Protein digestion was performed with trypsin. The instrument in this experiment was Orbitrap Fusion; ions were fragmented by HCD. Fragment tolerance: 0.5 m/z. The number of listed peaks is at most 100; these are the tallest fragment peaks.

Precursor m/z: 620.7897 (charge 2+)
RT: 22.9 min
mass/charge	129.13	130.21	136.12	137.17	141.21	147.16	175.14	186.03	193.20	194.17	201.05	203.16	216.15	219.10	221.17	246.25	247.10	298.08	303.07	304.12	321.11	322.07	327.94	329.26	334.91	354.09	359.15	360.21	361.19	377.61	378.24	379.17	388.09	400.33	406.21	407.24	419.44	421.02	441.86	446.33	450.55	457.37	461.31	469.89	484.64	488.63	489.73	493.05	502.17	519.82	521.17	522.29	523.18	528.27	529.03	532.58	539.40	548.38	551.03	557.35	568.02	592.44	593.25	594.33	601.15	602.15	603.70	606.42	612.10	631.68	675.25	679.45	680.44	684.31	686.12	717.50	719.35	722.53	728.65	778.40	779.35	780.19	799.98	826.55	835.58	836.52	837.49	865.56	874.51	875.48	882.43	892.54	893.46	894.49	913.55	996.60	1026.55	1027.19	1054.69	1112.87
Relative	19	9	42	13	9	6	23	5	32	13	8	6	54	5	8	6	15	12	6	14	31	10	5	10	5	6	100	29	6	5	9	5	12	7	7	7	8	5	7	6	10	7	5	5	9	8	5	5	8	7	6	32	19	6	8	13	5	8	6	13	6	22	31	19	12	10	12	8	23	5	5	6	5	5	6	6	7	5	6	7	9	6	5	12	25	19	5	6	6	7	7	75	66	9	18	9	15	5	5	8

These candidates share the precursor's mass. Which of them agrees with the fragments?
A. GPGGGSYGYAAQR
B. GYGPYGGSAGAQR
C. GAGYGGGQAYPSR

C, which is GAGYGGGQAYPSR. Tally of matched b and y ions: 3 for A, 5 for B and 18 for C.

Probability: 99%
What each peak is: 175.14 (y_1) | 359.15 (y_3) | 522.29 (y_4) | 593.25 (y_5) | 778.40 (y_7) | 835.58 (y_8) | 892.54 (y_9) | 592.44 (y_12 2+) | 129.13 (b_2) | 186.03 (b_3) | 406.21 (b_5) | 719.35 (b_9) | 882.43 (b_10) | 874.51 (y_9-H2O) | 875.48 (y_9-NH3) | 388.09 (b_5-H2O) | 502.17 (b_7-H2O) | 321.11 (a_4) | 378.24 (a_5) | 612.10 (precursor-H2O 2+) | 136.12 (imm(Y)) | 360.21 (y_3 isotope)